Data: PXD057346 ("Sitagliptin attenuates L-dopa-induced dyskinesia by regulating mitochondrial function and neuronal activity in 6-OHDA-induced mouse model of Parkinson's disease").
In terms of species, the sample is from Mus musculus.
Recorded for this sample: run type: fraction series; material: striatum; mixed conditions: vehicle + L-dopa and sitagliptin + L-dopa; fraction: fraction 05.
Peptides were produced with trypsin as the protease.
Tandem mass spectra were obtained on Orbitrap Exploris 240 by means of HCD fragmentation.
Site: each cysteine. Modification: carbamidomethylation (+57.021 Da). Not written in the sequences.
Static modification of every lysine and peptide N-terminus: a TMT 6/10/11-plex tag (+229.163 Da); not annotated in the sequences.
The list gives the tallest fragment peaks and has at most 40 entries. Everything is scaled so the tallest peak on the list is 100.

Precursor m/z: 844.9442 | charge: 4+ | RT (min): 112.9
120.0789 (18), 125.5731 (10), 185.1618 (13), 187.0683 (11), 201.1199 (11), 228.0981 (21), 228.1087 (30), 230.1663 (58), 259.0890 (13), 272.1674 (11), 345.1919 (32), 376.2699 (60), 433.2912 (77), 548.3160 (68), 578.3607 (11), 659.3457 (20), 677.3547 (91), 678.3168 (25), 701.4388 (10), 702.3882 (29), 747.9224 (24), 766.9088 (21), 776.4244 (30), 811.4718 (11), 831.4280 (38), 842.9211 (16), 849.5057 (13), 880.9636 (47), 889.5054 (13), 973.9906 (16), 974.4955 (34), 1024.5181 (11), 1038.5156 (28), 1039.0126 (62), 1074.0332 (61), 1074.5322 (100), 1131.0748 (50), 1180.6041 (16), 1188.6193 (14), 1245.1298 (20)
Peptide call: N[+0.9840]GFEPASLKEEVGEEAIVELVEN[+0.9840]GK
ID confidence: 99%
Modifications: deamidation on N1 and deamidation on N23 | Chemical formula: C141[13C]12H245N30[15N]3O51 | Calculated mass: 3375.7906 Da | Matched intensity: 77% | Bonds covered: 15 of 24 | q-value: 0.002 | Neutral mass: 3375.748 Da
Fragment ions: b16(2+) 13C = 1074.5322; y4 = 677.3547; y2 = 433.2912; y3 = 548.3160; b15(2+) 13C = 1039.0126; b16(2+) = 1074.0332; y1 = 376.2699; tag ion = 230.1663; b12(2+) = 880.9636; b11(2+) = 831.4280; b14(2+) 13C = 974.4955; b1 = 345.1919; y5 = 776.4244; b9(2+) = 702.3882; b15(2+) = 1038.5156; b4 = 678.3168; b10(2+) = 766.9088; y4-18 = 659.3457; imm(F) = 120.0789; b14(2+) = 973.9906; y6 = 889.5054; internal EE = 259.0890; internal GE = 187.0683; internal SL = 201.1199